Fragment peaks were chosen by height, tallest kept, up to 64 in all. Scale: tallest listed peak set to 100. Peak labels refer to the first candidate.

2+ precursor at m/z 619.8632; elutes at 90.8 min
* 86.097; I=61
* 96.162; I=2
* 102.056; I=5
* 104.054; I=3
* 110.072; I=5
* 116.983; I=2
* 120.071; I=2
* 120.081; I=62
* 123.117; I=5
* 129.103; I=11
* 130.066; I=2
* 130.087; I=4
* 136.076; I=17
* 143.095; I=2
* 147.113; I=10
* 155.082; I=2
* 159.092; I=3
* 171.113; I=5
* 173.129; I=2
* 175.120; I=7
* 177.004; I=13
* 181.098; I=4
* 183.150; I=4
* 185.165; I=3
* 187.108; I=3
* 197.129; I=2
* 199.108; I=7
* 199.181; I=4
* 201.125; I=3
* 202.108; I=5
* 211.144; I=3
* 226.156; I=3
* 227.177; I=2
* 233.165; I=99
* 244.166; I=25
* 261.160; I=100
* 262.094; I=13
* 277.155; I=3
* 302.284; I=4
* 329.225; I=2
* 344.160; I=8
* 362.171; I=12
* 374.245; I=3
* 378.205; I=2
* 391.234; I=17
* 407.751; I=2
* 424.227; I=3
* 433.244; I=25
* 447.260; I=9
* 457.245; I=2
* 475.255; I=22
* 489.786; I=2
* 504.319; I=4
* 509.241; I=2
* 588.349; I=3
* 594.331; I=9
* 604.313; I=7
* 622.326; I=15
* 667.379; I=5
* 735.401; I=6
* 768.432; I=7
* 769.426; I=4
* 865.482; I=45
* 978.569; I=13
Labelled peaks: 147.113 (y1 +K); 244.166 (y2 +P); 391.234 (y3 +F); 504.319 (y4 +L); 667.379 (y5 +Y); 768.432 (y6 +T); 865.482 (y7 +P); 433.244 (y7(2+)); 978.569 (y8 +L); 489.786 (y8(2+)); 261.160 (b2 +FL); 374.245 (b3 +L); 735.401 (b6 +PTY); 129.103 (y1-H2O); 130.087 (y1-NH3); 226.156 (y2-H2O); 233.165 (a2); 171.113 (int. PT-CO); 181.098 (int. PT-H2O); 183.150 (int. LP-CO); 199.108 (int. PT); 199.181 (int. LL-CO); 211.144 (int. LP); 227.177 (int. LL); 277.155 (int. YL); 344.160 (int. PTY-H2O); 362.171 (int. PTY); 378.205 (int. TYL); 424.227 (int. YLF); 475.255 (int. LPTY); 622.326 (int. PTYLF); 86.097 (imm(L/I)); 120.081 (imm(F)); 136.076 (imm(Y))
Peptide call: FLLPTYLFPK [0.99]
Error: +0.6 ppm
Intensity explained: 83%
Backbone bonds with an ion: 8 of 9
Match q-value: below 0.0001
Species: Ectocarpus siliculosus
Measured neutral mass: 1237.712 Da
Order not fixed by the main ion series: F1-L2

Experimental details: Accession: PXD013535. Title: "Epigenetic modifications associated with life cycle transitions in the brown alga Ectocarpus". The biological source of the sample is Ectocarpus siliculosus. Conditions of this sample: strain: Ec32; material: histones from isolated nuclei; extract: acid-extracted histones, SDS-PAGE gel band, protease digest. Enzyme: trypsin. Measured on Q Exactive HF-X (HCD).